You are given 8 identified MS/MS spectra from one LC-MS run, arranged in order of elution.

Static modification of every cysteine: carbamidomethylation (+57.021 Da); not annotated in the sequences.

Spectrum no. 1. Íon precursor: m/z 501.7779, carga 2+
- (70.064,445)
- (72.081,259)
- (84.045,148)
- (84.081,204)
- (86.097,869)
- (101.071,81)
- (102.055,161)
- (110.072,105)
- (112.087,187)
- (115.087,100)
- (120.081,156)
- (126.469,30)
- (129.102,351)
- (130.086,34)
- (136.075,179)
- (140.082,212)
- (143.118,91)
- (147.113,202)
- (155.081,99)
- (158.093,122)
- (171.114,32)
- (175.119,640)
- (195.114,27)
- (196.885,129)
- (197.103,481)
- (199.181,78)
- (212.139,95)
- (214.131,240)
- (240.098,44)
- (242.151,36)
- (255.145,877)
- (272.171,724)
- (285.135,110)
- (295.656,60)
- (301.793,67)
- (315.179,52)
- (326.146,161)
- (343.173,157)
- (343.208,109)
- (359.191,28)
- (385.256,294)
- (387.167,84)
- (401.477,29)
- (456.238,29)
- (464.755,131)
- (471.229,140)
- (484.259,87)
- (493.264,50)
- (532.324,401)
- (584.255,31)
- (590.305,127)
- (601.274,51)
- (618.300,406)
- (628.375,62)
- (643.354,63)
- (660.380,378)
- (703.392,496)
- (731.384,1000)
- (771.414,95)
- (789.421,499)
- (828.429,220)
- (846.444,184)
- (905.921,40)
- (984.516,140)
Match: GREQFLPR (secure, 99%)
Fragment assignments:
P immonium: 70.06
E-H2O immonium: 84.05
L/I immonium: 86.10
Q immonium: 101.07
E immonium: 102.06
R-NH3 immonium: 112.09
F immonium: 120.08
y1-NH3: 158.09
y1: 175.12
b2-NH3: 197.10
b2: 214.13
y2-NH3: 255.15
y2: 272.17
a3: 315.18
b3-NH3: 326.15
b3: 343.17
y3: 385.26
y7-NH3^2: 464.76
b4: 471.23
parent-NH3^2: 493.26
y4: 532.32
a5: 590.31
b5-NH3: 601.27
b5: 618.30
y5-NH3: 643.35
y5: 660.38
a6: 703.39
b6: 731.38
y6-H2O: 771.41
y6: 789.42
b7: 828.43

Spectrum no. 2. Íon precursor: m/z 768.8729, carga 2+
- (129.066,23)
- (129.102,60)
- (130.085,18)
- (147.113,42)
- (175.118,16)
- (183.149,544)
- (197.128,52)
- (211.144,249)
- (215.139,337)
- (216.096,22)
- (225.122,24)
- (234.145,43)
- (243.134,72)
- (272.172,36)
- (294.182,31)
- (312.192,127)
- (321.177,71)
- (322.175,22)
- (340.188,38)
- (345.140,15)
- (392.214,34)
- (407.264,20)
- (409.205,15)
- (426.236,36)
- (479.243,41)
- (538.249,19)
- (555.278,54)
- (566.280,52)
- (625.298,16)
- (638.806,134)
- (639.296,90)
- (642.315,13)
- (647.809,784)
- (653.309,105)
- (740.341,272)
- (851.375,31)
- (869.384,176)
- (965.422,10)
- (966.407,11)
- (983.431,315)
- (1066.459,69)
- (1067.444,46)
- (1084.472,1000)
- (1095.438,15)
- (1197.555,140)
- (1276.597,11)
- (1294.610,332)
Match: EIPITNESSSSASSK (secure, 99%)
Fragment assignments:
y1-H2O: 129.10
y1-NH3: 130.09
y1: 147.11
internal IP-CO: 183.15
internal IP: 211.14
a2: 215.14
internal TN: 216.10
b2-H2O: 225.12
y2: 234.15
b2: 243.13
a3: 312.19
y3: 321.18
b3-H2O: 322.18
b3: 340.19
internal TNE: 345.14
y4: 392.21
internal PITN: 426.24
y5: 479.24
internal PITNE: 555.28
y6: 566.28
y13-H2O^2: 638.81
y13-NH3^2: 639.30
y13^2: 647.81
y7: 653.31
y8: 740.34
y9-H2O: 851.38
y9: 869.38
y10-H2O: 965.42
y10-NH3: 966.41
y10: 983.43
y11-H2O: 1066.46
y11-NH3: 1067.44
y11: 1084.47
y12: 1197.56
y13-H2O: 1276.60
y13: 1294.61

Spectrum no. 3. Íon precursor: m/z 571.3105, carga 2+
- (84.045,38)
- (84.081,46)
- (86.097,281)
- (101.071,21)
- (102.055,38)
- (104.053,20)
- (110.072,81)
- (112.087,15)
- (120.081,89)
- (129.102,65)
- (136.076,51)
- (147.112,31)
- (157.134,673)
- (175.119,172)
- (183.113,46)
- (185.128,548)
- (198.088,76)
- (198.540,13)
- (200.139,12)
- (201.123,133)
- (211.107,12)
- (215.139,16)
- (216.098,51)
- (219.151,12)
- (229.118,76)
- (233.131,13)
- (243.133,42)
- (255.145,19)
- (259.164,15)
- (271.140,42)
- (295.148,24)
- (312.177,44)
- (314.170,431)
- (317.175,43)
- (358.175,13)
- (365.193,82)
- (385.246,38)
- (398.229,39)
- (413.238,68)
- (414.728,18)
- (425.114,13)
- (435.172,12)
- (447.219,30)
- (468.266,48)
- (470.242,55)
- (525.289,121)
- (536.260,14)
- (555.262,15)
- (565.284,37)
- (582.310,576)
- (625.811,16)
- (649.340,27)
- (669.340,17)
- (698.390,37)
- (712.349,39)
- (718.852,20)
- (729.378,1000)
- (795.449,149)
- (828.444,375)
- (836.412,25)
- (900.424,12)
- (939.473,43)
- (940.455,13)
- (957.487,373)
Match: AIEVFGGGVHR (secure, 99%)
Fragment assignments:
E-H2O immonium: 84.05
L/I immonium: 86.10
E immonium: 102.06
H immonium: 110.07
R-NH3 immonium: 112.09
F immonium: 120.08
a2: 157.13
y1: 175.12
b2: 185.13
internal EV-CO: 201.12
internal EV-H2O: 211.11
internal IE-CO: 215.14
internal EV: 229.12
internal IE: 243.13
internal GGGV: 271.14
y2-NH3: 295.15
y2: 312.18
b3: 314.17
y7^2: 365.19
a4: 385.25
b4: 413.24
y8^2: 414.73
y4: 468.27
y9-H2O^2: 470.24
y5: 525.29
y6-NH3: 565.28
y6: 582.31
y7-NH3: 712.35
y7: 729.38
y8: 828.44
y9-H2O: 939.47
y9-NH3: 940.46
y9: 957.49

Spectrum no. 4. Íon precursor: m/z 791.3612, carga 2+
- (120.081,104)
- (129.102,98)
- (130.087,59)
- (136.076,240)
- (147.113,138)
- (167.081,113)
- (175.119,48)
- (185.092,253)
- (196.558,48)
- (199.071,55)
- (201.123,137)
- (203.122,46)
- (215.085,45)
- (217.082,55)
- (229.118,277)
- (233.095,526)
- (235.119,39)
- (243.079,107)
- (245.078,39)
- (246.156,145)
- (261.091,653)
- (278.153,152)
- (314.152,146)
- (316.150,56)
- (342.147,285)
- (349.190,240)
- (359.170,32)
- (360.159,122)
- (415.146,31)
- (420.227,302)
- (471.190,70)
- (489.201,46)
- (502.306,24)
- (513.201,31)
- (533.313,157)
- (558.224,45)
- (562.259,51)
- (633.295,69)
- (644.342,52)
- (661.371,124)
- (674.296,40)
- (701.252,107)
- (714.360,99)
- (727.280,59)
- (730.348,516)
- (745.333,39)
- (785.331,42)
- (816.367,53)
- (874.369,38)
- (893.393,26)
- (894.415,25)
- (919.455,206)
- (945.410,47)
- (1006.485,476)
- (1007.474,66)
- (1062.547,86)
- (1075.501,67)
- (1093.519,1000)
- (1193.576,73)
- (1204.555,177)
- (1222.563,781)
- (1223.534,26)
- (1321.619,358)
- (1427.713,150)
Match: EMVESSEEQLAAMK (secure, 99%)
Fragment assignments:
y1-H2O: 129.10
y1-NH3: 130.09
y1: 147.11
internal ES-H2O: 199.07
internal VE-CO: 201.12
internal ES: 217.08
internal VE: 229.12
a2: 233.10
b2-H2O: 243.08
b2: 261.09
y2: 278.15
internal VES: 316.15
b3-H2O: 342.15
y3: 349.19
b3: 360.16
y4: 420.23
b4-H2O: 471.19
b4: 489.20
y5: 533.31
b5-H2O: 558.22
y6-NH3: 644.34
y6: 661.37
y8: 919.46
y9: 1006.49
y10-H2O: 1075.50
y10: 1093.52
y11-H2O: 1204.56
y11: 1222.56
y12: 1321.62
Likely interfering peptide: NPFGGGNAMVPHMSGTSLDAQKR, charge 3, m/z 791.38; its peaks: y1 175.12, b3 359.17, y4 502.31, y10 1062.55, y13 1427.71

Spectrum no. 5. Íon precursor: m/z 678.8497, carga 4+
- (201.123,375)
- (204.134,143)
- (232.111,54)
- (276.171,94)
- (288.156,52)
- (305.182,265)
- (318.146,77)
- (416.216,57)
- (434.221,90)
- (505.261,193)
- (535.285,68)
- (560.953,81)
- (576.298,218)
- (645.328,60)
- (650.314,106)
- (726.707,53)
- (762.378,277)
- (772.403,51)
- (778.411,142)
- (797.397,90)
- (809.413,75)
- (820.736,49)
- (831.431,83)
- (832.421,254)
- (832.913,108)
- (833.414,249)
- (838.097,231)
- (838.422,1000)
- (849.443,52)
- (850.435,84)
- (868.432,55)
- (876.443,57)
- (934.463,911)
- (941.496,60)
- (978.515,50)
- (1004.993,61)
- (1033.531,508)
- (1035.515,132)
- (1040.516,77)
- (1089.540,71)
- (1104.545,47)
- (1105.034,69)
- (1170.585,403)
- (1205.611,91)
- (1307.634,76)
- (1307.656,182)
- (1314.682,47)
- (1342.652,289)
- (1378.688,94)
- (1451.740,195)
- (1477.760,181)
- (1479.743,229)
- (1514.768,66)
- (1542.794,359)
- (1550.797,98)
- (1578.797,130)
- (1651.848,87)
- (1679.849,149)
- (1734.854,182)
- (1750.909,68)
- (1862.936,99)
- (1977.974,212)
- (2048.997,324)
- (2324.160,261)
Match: SISTFKADKAADVAHHVTAWAAETGK (secure, 99%)
Fragment assignments:
b2: 201.12
y2: 204.13
internal FK: 276.17
b3: 288.16
y3: 305.18
y4-H2O: 416.22
y4: 434.22
y5: 505.26
y6: 576.30
y12-H2O^2: 645.33
y7: 762.38
b16-H2O^2: 831.43
y16^2: 832.42
y8: 833.41
y24^3: 838.10
b8: 850.44
y9: 934.46
b9: 978.52
y10: 1033.53
b21^2: 1104.55
y11: 1170.59
y12: 1307.66
y13: 1378.69
y14: 1477.76
b15: 1542.79
a16: 1651.85
b16: 1679.85
y17: 1734.85
y18: 1862.94
y19: 1977.97
y20: 2049.00
y22: 2324.16

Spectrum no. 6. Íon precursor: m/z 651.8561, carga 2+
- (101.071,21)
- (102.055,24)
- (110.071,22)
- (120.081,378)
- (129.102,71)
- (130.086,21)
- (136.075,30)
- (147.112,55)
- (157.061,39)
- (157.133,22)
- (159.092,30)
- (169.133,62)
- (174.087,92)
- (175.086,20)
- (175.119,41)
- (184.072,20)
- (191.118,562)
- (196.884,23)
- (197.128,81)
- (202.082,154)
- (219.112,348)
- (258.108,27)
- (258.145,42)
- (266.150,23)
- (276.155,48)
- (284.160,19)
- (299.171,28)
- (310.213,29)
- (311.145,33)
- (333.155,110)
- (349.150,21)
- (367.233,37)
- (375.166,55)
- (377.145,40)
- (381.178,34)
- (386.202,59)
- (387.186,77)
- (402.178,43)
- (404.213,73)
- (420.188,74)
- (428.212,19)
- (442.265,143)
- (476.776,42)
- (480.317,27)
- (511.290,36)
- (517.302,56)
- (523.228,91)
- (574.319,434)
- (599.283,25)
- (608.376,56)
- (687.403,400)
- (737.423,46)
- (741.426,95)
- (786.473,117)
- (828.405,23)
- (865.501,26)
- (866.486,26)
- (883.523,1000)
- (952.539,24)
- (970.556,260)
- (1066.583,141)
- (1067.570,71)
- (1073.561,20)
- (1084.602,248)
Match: AFNSPVIGLQEK (secure, 99%)
Fragment assignments:
Q immonium: 101.07
E immonium: 102.06
F immonium: 120.08
y1-H2O: 129.10
y1-NH3: 130.09
y1: 147.11
internal PV-CO: 169.13
internal NS-CO: 174.09
internal NS-H2O: 184.07
a2: 191.12
internal PV: 197.13
internal NS: 202.08
b2: 219.11
internal QE: 258.11
y2-H2O: 258.15
internal SPV-H2O: 266.15
y2: 276.16
internal SPV: 284.16
internal GLQ: 299.17
internal PVI: 310.21
b3: 333.16
internal FNS: 349.15
internal PVIG: 367.23
y3-H2O: 386.20
y3-NH3: 387.19
b4-H2O: 402.18
y3: 404.21
b4: 420.19
internal GLQE: 428.21
y8^2: 442.27
y9-H2O^2: 476.78
internal PVIGL: 480.32
y4: 517.30
y5: 574.32
b6-NH3: 599.28
internal PVIGLQ: 608.38
y6: 687.40
y7: 786.47
y8: 883.52
y9-H2O: 952.54
y9: 970.56
y10-H2O: 1066.58
y10-NH3: 1067.57
y10: 1084.60

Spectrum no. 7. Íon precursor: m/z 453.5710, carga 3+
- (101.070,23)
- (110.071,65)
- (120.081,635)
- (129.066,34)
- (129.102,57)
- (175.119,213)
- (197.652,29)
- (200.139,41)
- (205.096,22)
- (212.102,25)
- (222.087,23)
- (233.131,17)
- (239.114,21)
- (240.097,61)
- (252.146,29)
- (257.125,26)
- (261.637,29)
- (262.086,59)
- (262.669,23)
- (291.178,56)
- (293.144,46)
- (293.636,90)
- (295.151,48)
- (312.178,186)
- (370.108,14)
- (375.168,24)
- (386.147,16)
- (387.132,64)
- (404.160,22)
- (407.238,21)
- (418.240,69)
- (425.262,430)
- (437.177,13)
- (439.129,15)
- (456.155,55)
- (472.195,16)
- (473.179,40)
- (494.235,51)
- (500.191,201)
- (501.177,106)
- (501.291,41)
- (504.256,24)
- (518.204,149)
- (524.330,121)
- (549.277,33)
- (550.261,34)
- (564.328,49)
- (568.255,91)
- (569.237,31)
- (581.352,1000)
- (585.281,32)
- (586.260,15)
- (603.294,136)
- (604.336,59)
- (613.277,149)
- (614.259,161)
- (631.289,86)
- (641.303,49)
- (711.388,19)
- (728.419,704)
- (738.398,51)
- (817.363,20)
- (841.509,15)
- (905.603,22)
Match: QQM[Oxidation]NIFGVIHR (secure, 99%)
Fragment assignments:
a1: 101.07
H immonium: 110.07
F immonium: 120.08
y1: 175.12
internal FG: 205.10
b2-H2O: 239.11
b2-NH3: 240.10
b2: 257.13
internal M[Oxidation]N: 262.09
y4^2: 262.67
y5^2: 291.18
y2-NH3: 295.15
y2: 312.18
internal M[Oxidation]NI: 375.17
b3-H2O: 386.15
b3-NH3: 387.13
b3: 404.16
internal GVIH: 407.24
y3: 425.26
b4-H2O: 500.19
b4-NH3: 501.18
b4: 518.20
y4: 524.33
y5-NH3: 564.33
y5: 581.35
a5: 603.29
b5-H2O: 613.28
b5-NH3: 614.26
b5: 631.29
y6-NH3: 711.39
y6: 728.42
b7-H2O: 817.36
y7: 841.51

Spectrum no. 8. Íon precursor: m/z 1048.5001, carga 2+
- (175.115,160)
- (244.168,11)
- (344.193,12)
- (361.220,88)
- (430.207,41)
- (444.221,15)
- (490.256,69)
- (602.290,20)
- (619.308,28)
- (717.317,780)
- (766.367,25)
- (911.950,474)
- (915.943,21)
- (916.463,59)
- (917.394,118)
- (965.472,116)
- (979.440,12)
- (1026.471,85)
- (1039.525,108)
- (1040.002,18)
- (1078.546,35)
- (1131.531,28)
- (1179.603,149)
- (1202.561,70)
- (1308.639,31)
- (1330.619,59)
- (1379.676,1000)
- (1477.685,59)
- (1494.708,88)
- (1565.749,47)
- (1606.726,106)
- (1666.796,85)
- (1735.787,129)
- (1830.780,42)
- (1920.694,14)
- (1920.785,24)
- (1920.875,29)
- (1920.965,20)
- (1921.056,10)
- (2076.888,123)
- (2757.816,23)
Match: SADRTADAETIAQFEESVR (secure, 99%)
Fragment assignments:
y3-NH3: 344.19
y3: 361.22
b4: 430.21
internal ADRT: 444.22
y4: 490.26
b6: 602.29
y5: 619.31
b7: 717.32
y6: 766.37
y16^2: 911.95
b9: 917.39
y8: 965.47
parent-NH3^2: 1040.00
y9: 1078.55
b11: 1131.53
y10: 1179.60
b12: 1202.56
y11: 1308.64
b13: 1330.62
y12: 1379.68
b14: 1477.69
y13: 1494.71
y14: 1565.75
b15: 1606.73
y15: 1666.80
b16: 1735.79
y17-NH3: 1920.88

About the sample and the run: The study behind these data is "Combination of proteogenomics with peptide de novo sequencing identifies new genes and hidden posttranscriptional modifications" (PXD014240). In terms of species, the sample is from Sordaria macrospora. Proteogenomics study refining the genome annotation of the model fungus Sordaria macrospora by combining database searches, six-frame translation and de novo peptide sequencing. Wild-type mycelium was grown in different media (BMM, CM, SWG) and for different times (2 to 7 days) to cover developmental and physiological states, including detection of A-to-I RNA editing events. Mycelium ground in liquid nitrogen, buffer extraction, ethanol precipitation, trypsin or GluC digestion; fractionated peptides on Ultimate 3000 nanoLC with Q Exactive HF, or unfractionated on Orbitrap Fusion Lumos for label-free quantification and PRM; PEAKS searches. Conditions of this sample: strain: R19027 (wild type); genotype: wild type; genome: PRJNA391581; material: mycelium; time: 7 days; medium: BMM liquid medium; method: trypsin digestion, pH 8. Digest: trypsin.